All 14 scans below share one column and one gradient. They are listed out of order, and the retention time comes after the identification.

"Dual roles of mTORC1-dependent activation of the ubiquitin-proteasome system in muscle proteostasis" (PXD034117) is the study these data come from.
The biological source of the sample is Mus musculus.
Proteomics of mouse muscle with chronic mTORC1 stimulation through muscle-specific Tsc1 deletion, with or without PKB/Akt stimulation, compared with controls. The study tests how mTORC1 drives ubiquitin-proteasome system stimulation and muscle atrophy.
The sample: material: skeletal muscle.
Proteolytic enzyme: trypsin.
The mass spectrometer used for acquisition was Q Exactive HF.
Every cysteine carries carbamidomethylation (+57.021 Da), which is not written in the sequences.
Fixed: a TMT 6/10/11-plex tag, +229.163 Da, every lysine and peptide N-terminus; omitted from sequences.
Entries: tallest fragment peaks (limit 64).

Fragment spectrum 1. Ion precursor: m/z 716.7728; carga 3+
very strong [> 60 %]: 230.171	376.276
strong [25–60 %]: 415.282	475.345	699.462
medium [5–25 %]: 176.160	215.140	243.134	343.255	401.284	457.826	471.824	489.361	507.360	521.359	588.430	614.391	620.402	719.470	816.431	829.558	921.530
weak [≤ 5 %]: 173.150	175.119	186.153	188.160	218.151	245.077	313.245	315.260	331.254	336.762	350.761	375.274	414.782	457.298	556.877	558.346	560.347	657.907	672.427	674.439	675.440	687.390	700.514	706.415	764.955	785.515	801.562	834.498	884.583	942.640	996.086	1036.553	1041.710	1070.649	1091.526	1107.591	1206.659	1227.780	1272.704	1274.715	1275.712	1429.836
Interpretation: LKEIVADSDVMLK
Confidence: 0.99
Peak labels: 215.140 -> int(EI-28); 230.171 -> cleaved tag; 243.134 -> int(EI); 315.260 -> a1; 343.255 -> b1; 350.761 -> b2^2; 376.276 -> y1; 415.282 -> b3^2; 471.824 -> b4^2; 489.361 -> y2; 521.359 -> b5^2; 556.877 -> b6^2; 614.391 -> b7^2; 620.402 -> y3; 657.907 -> b8^2; 699.462 -> int(KEIV); 700.514 -> b2; 706.415 -> b9-18^2; 719.470 -> y4; 764.955 -> b10^2; 801.562 -> a3; 829.558 -> b3; 834.498 -> y5; 921.530 -> y6; 942.640 -> b4; 1036.553 -> y7; 1041.710 -> b5; 1107.591 -> y8; 1206.659 -> y9; 1227.780 -> b7; 1429.836 -> b9
Likely co-fragmented peptide: NLTEEM[Oxidation]AGLDEIIVK (3+), giving 457.298 -> b2; 475.345 -> y2; 558.346 -> b3; 588.430 -> y3; 687.390 -> b4; 816.431 -> b5; 1091.526 -> b8
Eluted at 71.8 min

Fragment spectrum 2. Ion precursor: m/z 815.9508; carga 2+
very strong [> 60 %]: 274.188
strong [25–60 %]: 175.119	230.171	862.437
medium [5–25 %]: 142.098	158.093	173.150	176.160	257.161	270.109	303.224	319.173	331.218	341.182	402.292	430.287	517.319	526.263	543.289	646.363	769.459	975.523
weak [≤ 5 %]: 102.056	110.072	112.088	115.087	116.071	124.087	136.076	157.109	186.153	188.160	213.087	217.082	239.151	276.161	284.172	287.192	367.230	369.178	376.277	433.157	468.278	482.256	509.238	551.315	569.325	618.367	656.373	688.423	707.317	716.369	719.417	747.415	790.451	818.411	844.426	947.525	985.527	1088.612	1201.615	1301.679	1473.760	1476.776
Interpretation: TVSETDIIPGDVR
Confidence: 0.99
Peak labels: 102.056 -> E immonium; 112.088 -> R-17 immonium; 157.109 -> y1-18; 158.093 -> y1-17; 175.119 -> y1; 217.082 -> int(SE); 230.171 -> cleaved tag; 257.161 -> y2-17; 270.109 -> int(PGD); 274.188 -> y2; 303.224 -> a1; 331.218 -> b1; 369.178 -> int(PGDV); 402.292 -> a2; 430.287 -> b2; 433.157 -> int(SETD); 517.319 -> b3; 526.263 -> y5-17; 543.289 -> y5; 618.367 -> a4; 646.363 -> b4; 656.373 -> y6; 719.417 -> a5; 747.415 -> b5; 769.459 -> y7; 844.426 -> b6-18; 862.437 -> b6; 947.525 -> a7; 975.523 -> b7; 985.527 -> y9; 1088.612 -> b8; 1201.615 -> y11
Eluted at 51.4 min

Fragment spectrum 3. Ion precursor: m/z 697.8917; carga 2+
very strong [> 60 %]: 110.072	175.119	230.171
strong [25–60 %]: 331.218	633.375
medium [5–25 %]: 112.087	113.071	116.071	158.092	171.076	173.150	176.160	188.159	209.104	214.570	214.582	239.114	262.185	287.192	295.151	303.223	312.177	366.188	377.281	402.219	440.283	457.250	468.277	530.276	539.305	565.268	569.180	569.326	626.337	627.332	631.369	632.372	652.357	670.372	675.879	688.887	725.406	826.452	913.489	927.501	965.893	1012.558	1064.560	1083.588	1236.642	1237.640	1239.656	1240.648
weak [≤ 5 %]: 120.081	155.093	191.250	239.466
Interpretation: THTTVSGVAHR
Confidence: 0.99
Peak labels: 110.072 -> H immonium; 112.087 -> R-17 immonium; 158.092 -> y1-17; 175.119 -> y1; 209.104 -> int(AH); 230.171 -> cleaved tag; 239.114 -> int(HT); 295.151 -> y2-17; 303.223 -> a1; 312.177 -> y2; 331.218 -> b1; 366.188 -> y3-17; 440.283 -> a2; 457.250 -> b7^2; 468.277 -> b2; 539.305 -> y5; 569.326 -> b3; 626.337 -> y6; 652.357 -> b4-18; 670.372 -> b4; 688.887 -> precursor-18^2; 725.406 -> y7; 826.452 -> y8; 913.489 -> b7; 927.501 -> y9; 1012.558 -> b8; 1064.560 -> y10
Eluted at 17.7 min

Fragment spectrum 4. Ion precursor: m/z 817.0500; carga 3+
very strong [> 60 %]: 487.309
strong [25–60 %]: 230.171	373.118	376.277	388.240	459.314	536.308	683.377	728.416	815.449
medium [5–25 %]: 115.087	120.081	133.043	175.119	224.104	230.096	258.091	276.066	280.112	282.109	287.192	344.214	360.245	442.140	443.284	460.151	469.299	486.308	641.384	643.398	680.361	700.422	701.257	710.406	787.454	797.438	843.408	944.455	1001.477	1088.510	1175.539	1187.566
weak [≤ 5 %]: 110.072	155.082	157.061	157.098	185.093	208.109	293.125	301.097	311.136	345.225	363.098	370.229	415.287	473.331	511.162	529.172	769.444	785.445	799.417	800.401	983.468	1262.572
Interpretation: GTVPGSSPCDSSSGTCFCK
Confidence: 0.99
Peak labels: 120.081 -> F immonium; 133.043 -> C(cam) immonium; 155.082 -> int(PG); 157.098 -> int(SP-28); 185.093 -> int(SP); 230.096 -> int(PC-28); 230.171 -> cleaved tag; 258.091 -> int(PC); 276.066 -> int(CD); 287.192 -> b1; 360.245 -> a2; 363.098 -> int(CDS); 370.229 -> b2-18; 373.118 -> int(PCD); 376.277 -> y1; 388.240 -> b2; 459.314 -> a3; 460.151 -> int(SPCD); 469.299 -> b3-18; 487.309 -> b3; 536.308 -> y2; 641.384 -> b5; 683.377 -> y3; 700.422 -> a6; 710.406 -> b6-18; 728.416 -> b6; 787.454 -> a7; 797.438 -> b7-18; 815.449 -> b7; 843.408 -> y4; 944.455 -> y5; 983.468 -> y6-18; 1001.477 -> y6; 1088.510 -> y7; 1175.539 -> y8; 1187.566 -> b10; 1262.572 -> y9
Eluted at 39.2 min

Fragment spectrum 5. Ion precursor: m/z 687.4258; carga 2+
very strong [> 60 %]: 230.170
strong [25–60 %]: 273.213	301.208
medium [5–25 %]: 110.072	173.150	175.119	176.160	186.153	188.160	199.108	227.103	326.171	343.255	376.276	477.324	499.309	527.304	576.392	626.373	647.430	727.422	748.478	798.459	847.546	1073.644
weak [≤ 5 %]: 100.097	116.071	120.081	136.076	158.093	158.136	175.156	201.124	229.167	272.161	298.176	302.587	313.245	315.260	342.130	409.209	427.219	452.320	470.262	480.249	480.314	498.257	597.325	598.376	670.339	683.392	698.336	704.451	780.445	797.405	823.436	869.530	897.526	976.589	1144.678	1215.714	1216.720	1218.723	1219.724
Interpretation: APEVTAVTK
Confidence: 0.99
Peak labels: 199.108 -> int(PE-28); 201.124 -> int(VT); 227.103 -> int(PE); 230.170 -> cleaved tag; 272.161 -> int(VTA); 273.213 -> a1; 301.208 -> b1; 326.171 -> int(PEV); 376.276 -> y1; 427.219 -> int(PEVT); 477.324 -> y2; 498.257 -> int(PEVTA); 499.309 -> a3; 527.304 -> b3; 576.392 -> y3; 597.325 -> int(PEVTAV); 598.376 -> a4; 626.373 -> b4; 647.430 -> y4; 727.422 -> b5; 748.478 -> y5; 780.445 -> b6-18; 798.459 -> b6; 847.546 -> y6; 869.530 -> a7; 897.526 -> b7; 976.589 -> y7; 1073.644 -> y8
Eluted at 40.5 min

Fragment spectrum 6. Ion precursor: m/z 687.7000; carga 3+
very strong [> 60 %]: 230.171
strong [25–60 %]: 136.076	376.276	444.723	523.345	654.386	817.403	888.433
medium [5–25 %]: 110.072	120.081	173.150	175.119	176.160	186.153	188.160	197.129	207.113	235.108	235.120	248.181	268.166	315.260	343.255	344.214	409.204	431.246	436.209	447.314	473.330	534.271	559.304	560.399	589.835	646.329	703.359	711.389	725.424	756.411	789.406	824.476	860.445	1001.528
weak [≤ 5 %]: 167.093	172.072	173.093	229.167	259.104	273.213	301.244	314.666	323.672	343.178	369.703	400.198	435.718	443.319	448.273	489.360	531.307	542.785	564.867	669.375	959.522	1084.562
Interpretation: NSQSGNALTAYAMFK
Confidence: 0.99
Peak labels: 120.081 -> F immonium; 136.076 -> Y immonium; 172.072 -> int(GN); 173.093 -> int(TA); 207.113 -> int(AY-28); 230.171 -> cleaved tag; 235.108 -> int(AY); 259.104 -> int(SGN); 344.214 -> b1; 376.276 -> y1; 431.246 -> b2; 523.345 -> y2; 531.307 -> a3; 559.304 -> b3; 654.386 -> y3; 703.359 -> b5; 725.424 -> y4; 789.406 -> a6; 817.403 -> b6; 860.445 -> a7; 888.433 -> b7; 959.522 -> y6; 1001.528 -> b8; 1084.562 -> b9-18
Eluted at 64.2 min

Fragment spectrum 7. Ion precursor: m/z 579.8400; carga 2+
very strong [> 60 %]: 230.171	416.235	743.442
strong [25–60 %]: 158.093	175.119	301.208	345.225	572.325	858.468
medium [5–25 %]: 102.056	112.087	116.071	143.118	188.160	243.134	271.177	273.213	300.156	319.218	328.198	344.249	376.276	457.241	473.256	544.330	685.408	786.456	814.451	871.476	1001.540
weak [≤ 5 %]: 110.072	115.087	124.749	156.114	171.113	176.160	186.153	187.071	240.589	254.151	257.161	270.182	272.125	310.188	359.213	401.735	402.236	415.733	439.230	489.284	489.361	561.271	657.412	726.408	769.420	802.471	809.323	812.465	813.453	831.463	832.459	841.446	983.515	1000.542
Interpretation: AEAALEAVR
Confidence: 0.90
Peak labels: 102.056 -> E immonium; 112.087 -> R-17 immonium; 158.093 -> y1-17; 175.119 -> y1; 230.171 -> cleaved tag; 257.161 -> y2-17; 272.125 -> int(EAA); 273.213 -> a1; 300.156 -> int(EAV); 301.208 -> b1; 328.198 -> y3-17; 345.225 -> y3; 457.241 -> y4-17; 544.330 -> a4; 572.325 -> b4; 657.412 -> a5; 685.408 -> b5; 786.456 -> a6; 814.451 -> b6; 841.446 -> y8-17; 858.468 -> y8
Eluted at 43.9 min

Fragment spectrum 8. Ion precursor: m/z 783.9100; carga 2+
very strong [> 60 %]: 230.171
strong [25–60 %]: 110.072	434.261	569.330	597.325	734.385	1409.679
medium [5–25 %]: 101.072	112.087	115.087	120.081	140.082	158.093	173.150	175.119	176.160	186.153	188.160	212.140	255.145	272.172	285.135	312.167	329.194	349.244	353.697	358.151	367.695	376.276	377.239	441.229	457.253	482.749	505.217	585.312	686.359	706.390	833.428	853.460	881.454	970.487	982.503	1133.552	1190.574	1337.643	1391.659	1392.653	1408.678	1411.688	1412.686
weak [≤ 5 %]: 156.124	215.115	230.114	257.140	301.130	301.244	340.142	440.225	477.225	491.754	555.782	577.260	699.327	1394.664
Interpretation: FGYHFTQQGPR
Confidence: 0.99
Peak labels: 101.072 -> Q immonium; 110.072 -> H immonium; 112.087 -> R-17 immonium; 120.081 -> F immonium; 158.093 -> y1-17; 175.119 -> y1; 230.114 -> int(TQ); 230.171 -> cleaved tag; 255.145 -> y2-17; 257.140 -> int(HF-28); 272.172 -> y2; 285.135 -> int(HF); 301.130 -> int(YH); 312.167 -> y3-17; 329.194 -> y3; 349.244 -> a1; 358.151 -> int(GYH); 377.239 -> b1; 434.261 -> b2; 440.225 -> y4-17; 441.229 -> b5^2; 457.253 -> y4; 482.749 -> b6-18^2; 491.754 -> b6^2; 505.217 -> int(GYHF); 555.782 -> b7^2; 569.330 -> a3; 585.312 -> y5; 597.325 -> b3; 686.359 -> y6; 706.390 -> a4; 734.385 -> b4; 833.428 -> y7; 853.460 -> a5; 881.454 -> b5; 970.487 -> y8; 982.503 -> b6; 1133.552 -> y9; 1190.574 -> y10
Eluted at 33.8 min

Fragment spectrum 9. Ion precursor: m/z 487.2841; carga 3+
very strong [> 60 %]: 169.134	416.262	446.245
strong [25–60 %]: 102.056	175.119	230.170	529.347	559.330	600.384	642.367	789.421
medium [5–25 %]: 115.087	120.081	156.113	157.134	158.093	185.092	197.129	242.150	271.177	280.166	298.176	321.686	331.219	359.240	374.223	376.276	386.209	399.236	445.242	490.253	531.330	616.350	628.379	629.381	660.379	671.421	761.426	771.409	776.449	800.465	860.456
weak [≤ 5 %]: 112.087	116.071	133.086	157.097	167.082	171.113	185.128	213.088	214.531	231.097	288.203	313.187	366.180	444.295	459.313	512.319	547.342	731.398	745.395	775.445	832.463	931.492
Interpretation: TDITEAALGALR
Confidence: 0.99
Peak labels: 102.056 -> E immonium; 112.087 -> R-17 immonium; 157.134 -> int(AL-28); 158.093 -> y1-17; 171.113 -> int(LG); 175.119 -> y1; 185.128 -> int(AL); 213.088 -> int(TE-18); 230.170 -> cleaved tag; 231.097 -> int(TE); 242.150 -> int(ALG); 271.177 -> y2-17; 288.203 -> y2; 313.187 -> int(AALG); 331.219 -> b1; 359.240 -> y3; 399.236 -> y4-17; 416.262 -> y4; 446.245 -> b2; 512.319 -> y5-17; 529.347 -> y5; 531.330 -> a3; 559.330 -> b3; 600.384 -> y6; 642.367 -> b4-18; 660.379 -> b4; 671.421 -> y7; 761.426 -> a5; 771.409 -> b5-18; 789.421 -> b5; 800.465 -> y8; 832.463 -> a6; 860.456 -> b6; 931.492 -> b7
Eluted at 68.3 min

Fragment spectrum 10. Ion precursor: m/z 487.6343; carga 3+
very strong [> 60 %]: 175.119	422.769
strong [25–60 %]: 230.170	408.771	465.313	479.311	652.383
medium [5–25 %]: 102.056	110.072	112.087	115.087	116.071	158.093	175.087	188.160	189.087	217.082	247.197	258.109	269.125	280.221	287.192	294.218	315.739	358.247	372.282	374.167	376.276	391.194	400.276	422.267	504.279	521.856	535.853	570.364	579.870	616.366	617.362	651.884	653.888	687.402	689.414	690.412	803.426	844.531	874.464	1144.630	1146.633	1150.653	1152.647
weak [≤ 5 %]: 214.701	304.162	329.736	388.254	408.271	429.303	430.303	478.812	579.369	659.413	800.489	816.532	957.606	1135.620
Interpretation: KAGEILSER
Confidence: 0.99
Peak labels: 102.056 -> E immonium; 112.087 -> R-17 immonium; 158.093 -> y1-17; 175.119 -> y1; 189.087 -> int(SE-28); 217.082 -> int(SE); 230.170 -> cleaved tag; 258.109 -> int(AGE); 294.218 -> b1^2; 304.162 -> y2; 329.736 -> b2^2; 358.247 -> b3^2; 374.167 -> y3-17; 391.194 -> y3; 422.769 -> b4^2; 479.311 -> b5^2; 504.279 -> y4; 535.853 -> b6^2; 570.364 -> b7-18^2; 579.369 -> b7^2; 579.870 -> b7^2 13C; 617.362 -> y5; 803.426 -> y7; 816.532 -> a4; 844.531 -> b4; 874.464 -> y8; 957.606 -> b5
Eluted at 31.4 min

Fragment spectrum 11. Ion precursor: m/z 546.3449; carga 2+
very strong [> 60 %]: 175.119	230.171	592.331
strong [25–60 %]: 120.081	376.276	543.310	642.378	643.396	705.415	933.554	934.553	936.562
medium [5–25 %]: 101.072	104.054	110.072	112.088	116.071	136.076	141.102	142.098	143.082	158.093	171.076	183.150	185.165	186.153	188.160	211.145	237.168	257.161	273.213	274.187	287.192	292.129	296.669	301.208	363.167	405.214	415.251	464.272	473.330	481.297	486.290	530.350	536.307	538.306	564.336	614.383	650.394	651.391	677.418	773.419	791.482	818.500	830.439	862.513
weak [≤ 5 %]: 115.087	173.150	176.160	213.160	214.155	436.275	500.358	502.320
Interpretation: AYQILVR
Confidence: 0.99
Peak labels: 101.072 -> Q immonium; 112.088 -> R-17 immonium; 136.076 -> Y immonium; 158.093 -> y1-17; 175.119 -> y1; 230.171 -> cleaved tag; 257.161 -> y2-17; 273.213 -> a1; 274.187 -> y2; 301.208 -> b1; 405.214 -> int(YQI); 436.275 -> a2; 464.272 -> b2; 500.358 -> y4; 564.336 -> a3; 592.331 -> b3; 677.418 -> a4; 705.415 -> b4; 791.482 -> y6; 818.500 -> b5
Eluted at 52.8 min

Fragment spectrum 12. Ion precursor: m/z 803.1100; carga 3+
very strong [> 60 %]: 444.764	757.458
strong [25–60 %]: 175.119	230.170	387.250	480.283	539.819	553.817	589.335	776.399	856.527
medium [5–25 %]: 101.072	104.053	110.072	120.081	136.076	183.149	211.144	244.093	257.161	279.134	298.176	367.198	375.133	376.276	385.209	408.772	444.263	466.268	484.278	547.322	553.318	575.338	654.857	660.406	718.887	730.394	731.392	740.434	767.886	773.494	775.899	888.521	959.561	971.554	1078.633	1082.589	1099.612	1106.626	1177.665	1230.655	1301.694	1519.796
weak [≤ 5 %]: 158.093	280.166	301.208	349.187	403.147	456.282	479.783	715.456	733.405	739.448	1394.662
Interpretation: AKDDAFAMQDVPLSSVVR
Confidence: 0.99
Peak labels: 101.072 -> Q immonium; 104.053 -> M immonium; 120.081 -> F immonium; 158.093 -> y1-17; 175.119 -> y1; 183.149 -> int(PL-28); 211.144 -> int(PL); 230.170 -> cleaved tag; 244.093 -> int(QD); 257.161 -> y2-17; 280.166 -> int(PLS-18); 298.176 -> int(PLS); 301.208 -> b1; 375.133 -> int(MQD); 385.209 -> int(PLSS); 387.250 -> b3^2; 444.764 -> b4^2; 480.283 -> b5^2; 484.278 -> int(PLSSV); 547.322 -> y5; 553.817 -> b6^2; 589.335 -> b7^2; 654.857 -> b8^2; 660.406 -> y6; 718.887 -> b9^2; 739.448 -> y7-18; 740.434 -> y7-17; 757.458 -> y7; 767.886 -> b10-17^2; 773.494 -> b3; 776.399 -> b10^2; 856.527 -> y8; 888.521 -> b4; 959.561 -> b5; 971.554 -> y9; 1078.633 -> a6; 1082.589 -> y10-17; 1099.612 -> y10; 1106.626 -> b6; 1177.665 -> b7; 1230.655 -> y11; 1301.694 -> y12; 1519.796 -> y14
Eluted at 68.5 min

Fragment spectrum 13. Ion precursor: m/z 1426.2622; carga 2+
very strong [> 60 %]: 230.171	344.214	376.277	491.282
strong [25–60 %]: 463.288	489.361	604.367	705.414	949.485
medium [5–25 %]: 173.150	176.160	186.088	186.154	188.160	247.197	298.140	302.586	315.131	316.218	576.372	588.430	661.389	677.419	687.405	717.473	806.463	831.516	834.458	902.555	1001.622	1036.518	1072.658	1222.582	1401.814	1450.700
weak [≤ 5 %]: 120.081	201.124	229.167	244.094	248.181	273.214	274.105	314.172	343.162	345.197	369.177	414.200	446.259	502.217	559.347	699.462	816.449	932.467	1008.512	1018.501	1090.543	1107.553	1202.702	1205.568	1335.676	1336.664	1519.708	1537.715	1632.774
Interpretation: NFLTEDSADLDSIEAVANEVLK
Confidence: 0.99
Peak labels: 120.081 -> F immonium; 186.088 -> int(AN); 201.124 -> int(SI); 230.171 -> cleaved tag; 244.094 -> int(NE); 274.105 -> int(DSA); 314.172 -> int(IEA); 315.131 -> int(ANE); 316.218 -> a1; 343.162 -> int(NEV); 344.214 -> b1; 376.277 -> y1; 414.200 -> int(VANE); 463.288 -> a2; 489.361 -> y2; 491.282 -> b2; 576.372 -> a3; 588.430 -> y3; 604.367 -> b3; 677.419 -> a4; 687.405 -> b4-18; 699.462 -> y4-18; 705.414 -> b4; 717.473 -> y4; 806.463 -> y13-18^2; 816.449 -> b5-18; 831.516 -> y5; 834.458 -> b5; 902.555 -> y6; 932.467 -> b6-17; 949.485 -> b6; 1001.622 -> y7; 1018.501 -> b7-18; 1036.518 -> b7; 1072.658 -> y8; 1107.553 -> b8; 1222.582 -> b9; 1335.676 -> b10; 1401.814 -> y11; 1450.700 -> b11; 1519.708 -> b12-18; 1537.715 -> b12
Eluted at 95.8 min

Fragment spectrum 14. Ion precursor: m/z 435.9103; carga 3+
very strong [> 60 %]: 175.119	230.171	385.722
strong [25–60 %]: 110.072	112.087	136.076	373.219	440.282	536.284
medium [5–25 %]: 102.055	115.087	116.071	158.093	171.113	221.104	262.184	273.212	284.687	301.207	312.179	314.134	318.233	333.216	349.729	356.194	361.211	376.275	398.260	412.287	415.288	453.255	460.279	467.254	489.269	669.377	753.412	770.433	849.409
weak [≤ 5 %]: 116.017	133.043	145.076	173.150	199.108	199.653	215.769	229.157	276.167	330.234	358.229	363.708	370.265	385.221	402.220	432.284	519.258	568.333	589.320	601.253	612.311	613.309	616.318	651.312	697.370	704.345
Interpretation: ARPTDYPTR
Confidence: 0.99
Peak labels: 112.087 -> R-17 immonium; 136.076 -> Y immonium; 158.093 -> y1-17; 171.113 -> int(PT-28); 175.119 -> y1; 199.108 -> int(PT); 229.157 -> b2^2; 230.171 -> cleaved tag; 273.212 -> a1; 276.167 -> y2; 301.207 -> b1; 314.134 -> int(PTD); 356.194 -> y3-17; 373.219 -> y3; 385.722 -> b5^2; 440.282 -> b2-17; 467.254 -> b6^2; 519.258 -> y4-17; 536.284 -> y4; 651.312 -> y5; 753.412 -> b5-17; 770.433 -> b5; 849.409 -> y7
Eluted at 19.4 min